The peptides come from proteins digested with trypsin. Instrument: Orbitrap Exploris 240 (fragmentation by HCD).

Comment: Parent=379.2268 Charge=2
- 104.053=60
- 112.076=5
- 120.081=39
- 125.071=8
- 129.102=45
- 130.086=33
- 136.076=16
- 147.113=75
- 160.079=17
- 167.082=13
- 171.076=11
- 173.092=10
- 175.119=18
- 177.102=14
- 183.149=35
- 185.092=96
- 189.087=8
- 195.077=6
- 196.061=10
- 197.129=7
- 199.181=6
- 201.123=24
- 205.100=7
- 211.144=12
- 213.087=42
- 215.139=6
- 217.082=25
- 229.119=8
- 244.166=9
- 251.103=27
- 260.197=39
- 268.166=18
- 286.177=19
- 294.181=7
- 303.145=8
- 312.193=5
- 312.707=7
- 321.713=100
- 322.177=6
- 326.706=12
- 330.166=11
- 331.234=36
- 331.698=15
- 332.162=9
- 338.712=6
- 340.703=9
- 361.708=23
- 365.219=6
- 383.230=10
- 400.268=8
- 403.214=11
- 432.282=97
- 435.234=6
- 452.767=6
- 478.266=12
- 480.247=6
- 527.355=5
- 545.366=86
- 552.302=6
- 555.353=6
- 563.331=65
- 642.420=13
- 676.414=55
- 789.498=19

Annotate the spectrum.
147.11  y(1)
260.20  y(2)
331.23  y(3)
432.28  y(4)
545.37  y(5)
642.42  y(6)
321.71  y(6)++
213.09  b(2)
129.10  y(1)-H2O
130.09  y(1)-NH3
527.36  y(5)-H2O
312.71  y(6)-H2O++
195.08  b(2)-H2O
480.25  b(5)-H2O
185.09  a(2)
173.09  int TA
183.15  int PI-CO
197.13  int IT-H2O
211.14  int PI
215.14  int IT
268.17  int ITA-H2O
286.18  int ITA
294.18  int PIT-H2O
312.19  int PIT
383.23  int PITA

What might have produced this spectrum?
DPITALK, probability 0.98

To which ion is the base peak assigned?
Identity of m/z 321.713: y(6)++ - the last 6 residues (PITALK), charge 2+.

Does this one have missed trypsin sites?
There are none.

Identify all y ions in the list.
y1, y2, y3, y4, y5 and y6.

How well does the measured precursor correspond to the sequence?
From the calculated m/z, 379.2264, an error of +1.2 ppm follows.